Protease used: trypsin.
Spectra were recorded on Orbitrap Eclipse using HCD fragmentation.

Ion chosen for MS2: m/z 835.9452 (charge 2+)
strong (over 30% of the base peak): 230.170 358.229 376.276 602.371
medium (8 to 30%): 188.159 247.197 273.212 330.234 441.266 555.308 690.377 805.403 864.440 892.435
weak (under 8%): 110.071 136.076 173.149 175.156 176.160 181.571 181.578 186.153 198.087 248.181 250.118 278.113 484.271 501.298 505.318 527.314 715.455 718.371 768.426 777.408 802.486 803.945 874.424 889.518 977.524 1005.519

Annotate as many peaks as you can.
- 230.170: tag ion
- 602.371: y3
- 358.229: b1
- 376.276: y1
- 330.234: a1
- 555.308: b3-CH4SO
- 892.435: b6-CH4SO
- 805.403: b5-CH4SO
- 441.266: b2-CH4SO
- 718.371: b4-CH4SO
- 715.455: y4
- 136.076: imm(Y)
- 505.318: y2
- 802.486: y5
- 889.518: y6
- 1005.519: b7-CH4SO
- 803.945: parent-CH4SO 2+

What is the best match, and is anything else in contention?
(+229.16)-QM(+15.99)NYSSLPEK(+229.16)
Reliability: firm, 99%

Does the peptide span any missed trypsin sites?
No missed cleavages.

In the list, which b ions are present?
b1.

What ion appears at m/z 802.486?
m/z 802.486 is y5: the last 5 residues (SLPEK), charge 1+.